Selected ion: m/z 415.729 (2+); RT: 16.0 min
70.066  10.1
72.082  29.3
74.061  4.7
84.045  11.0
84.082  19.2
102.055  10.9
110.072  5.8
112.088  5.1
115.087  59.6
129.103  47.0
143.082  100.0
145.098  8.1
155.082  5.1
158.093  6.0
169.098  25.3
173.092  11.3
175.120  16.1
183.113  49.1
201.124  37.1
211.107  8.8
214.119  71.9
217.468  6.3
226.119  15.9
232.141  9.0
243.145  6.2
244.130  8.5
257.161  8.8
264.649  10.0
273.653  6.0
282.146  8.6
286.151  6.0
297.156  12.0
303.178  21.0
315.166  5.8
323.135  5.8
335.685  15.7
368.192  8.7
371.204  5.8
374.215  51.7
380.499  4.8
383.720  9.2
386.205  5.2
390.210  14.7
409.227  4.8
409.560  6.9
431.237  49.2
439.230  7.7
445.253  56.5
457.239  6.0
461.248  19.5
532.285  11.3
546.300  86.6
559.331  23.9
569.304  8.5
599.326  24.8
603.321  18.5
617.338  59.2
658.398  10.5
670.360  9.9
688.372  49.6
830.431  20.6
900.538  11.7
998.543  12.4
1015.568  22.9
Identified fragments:
| m/z | ion |
|---|---|
| 175.120 | y1+ +R |
| 303.178 | y2+ +Q |
| 374.215 | y3+ +A |
| 445.253 | y4+ +A |
| 617.338 | y6+ +TA |
| 688.372 | y7+ +A |
| 143.082 | b2+ +AA |
| 214.119 | b3+ +A |
| 315.166 | b4+ +T |
| 386.205 | b5+ +A |
| 457.239 | b6+ +A |
| 158.093 | y1-NH3+ |
| 286.151 | y2-NH3+ |
| 599.326 | y6-H2O+ |
| 670.360 | y7-H2O+ |
| 335.685 | y7-H2O++ |
| 371.204 | y8-H2O++ |
| 297.156 | b4-H2O+ |
| 368.192 | b5-H2O+ |
| 439.230 | b6-H2O+ |
| 115.087 | a2+ |
| 145.098 | int. AT-CO |
| 155.082 | int. AT-H2O |
| 173.092 | int. AT |
| 226.119 | int. AAT-H2O |
| 244.130 | int. AAT |
| 74.061 | imm T |
| 84.045 | imm Q-NH3 |
| 112.088 | imm R-NH3 |
Proposed peptides:
- AAATAAAQR - firm, 99%
Formula: C33H59N13O12 | Cleavages seen: 7 of 8 | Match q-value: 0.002 | From protein: Angiomotin-like protein 2 (AMOTL2, Q9Y2J4) | Taxon: Homo sapiens | Neutral mass: 829.443 Da | Order not fixed by the main ion series: none

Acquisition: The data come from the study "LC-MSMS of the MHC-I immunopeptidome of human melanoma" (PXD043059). Material from Homo sapiens was analysed. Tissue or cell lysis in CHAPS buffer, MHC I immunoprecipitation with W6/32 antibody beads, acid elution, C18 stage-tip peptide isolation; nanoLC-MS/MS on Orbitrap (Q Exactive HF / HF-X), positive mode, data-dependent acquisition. The analysis was done without digesting the sample with a protease.